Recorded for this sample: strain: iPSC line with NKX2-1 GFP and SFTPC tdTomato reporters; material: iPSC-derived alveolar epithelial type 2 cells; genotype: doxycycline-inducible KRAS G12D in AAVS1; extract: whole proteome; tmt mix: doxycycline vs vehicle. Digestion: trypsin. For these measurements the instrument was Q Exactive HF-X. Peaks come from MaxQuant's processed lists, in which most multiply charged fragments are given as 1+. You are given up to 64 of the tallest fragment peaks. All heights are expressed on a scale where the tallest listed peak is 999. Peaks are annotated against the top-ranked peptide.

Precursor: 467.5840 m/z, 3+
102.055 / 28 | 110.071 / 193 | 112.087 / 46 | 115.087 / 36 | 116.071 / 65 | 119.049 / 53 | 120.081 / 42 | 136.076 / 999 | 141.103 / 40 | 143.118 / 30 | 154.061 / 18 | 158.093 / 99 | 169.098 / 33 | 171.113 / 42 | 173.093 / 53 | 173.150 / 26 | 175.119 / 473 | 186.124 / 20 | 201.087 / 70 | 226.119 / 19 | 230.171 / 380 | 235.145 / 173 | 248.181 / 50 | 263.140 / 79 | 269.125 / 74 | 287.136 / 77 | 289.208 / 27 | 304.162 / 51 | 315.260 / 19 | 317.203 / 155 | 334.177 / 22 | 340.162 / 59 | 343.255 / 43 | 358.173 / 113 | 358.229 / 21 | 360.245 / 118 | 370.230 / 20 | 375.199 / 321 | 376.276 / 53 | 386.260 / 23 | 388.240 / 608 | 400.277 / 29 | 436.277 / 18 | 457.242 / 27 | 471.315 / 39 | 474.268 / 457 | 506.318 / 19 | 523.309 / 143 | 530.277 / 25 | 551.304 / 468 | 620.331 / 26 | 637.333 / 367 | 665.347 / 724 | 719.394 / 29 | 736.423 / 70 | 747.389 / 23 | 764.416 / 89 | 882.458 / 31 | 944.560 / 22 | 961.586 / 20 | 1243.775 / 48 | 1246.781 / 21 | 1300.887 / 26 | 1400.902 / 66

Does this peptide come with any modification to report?
Yes, a TMT 6/10/11-plex tag on the N-terminus.

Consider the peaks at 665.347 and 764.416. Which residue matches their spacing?
The match is valine (V): gap 99.069, residue mass 99.068.

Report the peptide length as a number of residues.
Number of residues: 10.

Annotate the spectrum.
102.06,E immonium
112.09,R-NH3 immonium
136.08,Y immonium
143.12,VA-CO internal
158.09,y_1-NH3
171.11,VA internal
173.09,AE-CO internal
175.12,y_1
201.09,AE internal
230.17,tag ion
235.15,VY-CO internal
263.14,VY internal
287.14,y_2-NH3
289.21,a_1
304.16,y_2
317.20,b_1
334.18,YVA internal
358.17,y_3-NH3
360.25,a_2
370.23,b_2-H2O
375.20,y_3
388.24,b_2
457.24,y_4-NH3
474.27,y_4
523.31,a_3
551.30,b_3
637.33,y_5
665.35,b_4
736.42,a_5
747.39,b_5-NH3
764.42,b_5

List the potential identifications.
[+229.1629]-SAYNVYVAER
Confidence: 99%